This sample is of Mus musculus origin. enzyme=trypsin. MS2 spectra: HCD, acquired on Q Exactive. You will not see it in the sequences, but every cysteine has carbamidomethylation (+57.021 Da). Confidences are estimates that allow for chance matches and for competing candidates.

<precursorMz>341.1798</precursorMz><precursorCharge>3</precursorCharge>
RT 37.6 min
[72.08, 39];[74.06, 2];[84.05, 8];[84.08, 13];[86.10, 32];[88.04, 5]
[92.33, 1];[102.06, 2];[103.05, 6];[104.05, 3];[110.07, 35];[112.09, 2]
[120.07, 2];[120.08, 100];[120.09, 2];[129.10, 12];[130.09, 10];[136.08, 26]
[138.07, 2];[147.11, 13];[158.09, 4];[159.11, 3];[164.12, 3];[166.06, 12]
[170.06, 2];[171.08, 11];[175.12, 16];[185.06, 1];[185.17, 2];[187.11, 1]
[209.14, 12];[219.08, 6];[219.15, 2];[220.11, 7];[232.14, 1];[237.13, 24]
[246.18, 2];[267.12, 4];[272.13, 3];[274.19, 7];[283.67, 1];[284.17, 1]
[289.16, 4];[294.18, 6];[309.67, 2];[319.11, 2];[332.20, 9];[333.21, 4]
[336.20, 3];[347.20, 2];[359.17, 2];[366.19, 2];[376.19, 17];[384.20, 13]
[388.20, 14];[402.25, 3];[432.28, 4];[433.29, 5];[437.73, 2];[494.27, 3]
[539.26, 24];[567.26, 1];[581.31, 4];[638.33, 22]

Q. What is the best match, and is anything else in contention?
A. FVHVYSNR (very high, 99%)

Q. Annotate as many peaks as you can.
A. 120.08 (imm(F)), 72.08 (imm(V)), 110.07 (imm(H)), 136.08 (imm(Y)), 237.13 (int(VH)), 539.26 (y4+), 638.33 (y5+), 376.19 (y3+), 175.12 (y1+), 388.20 (y6++), 384.20 (b3+), 209.14 (int(VH-CO)), 289.16 (y2+), 158.09 (y1-NH3+), 272.13 (y2-NH3+), 336.20 (int(VHV)), 359.17 (y3-NH3+), 219.15 (a2+), 112.09 (imm(R-NH3)), 366.19 (b3-H2O+), 437.73 (y7++)

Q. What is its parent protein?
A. DnaJ homolog subfamily C member 16 (Dnajc16, Q80TN4), residues 417 to 424.

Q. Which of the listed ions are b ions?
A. b3.

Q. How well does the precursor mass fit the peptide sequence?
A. With a calculated m/z of 341.1786, the error comes to +3.4 ppm.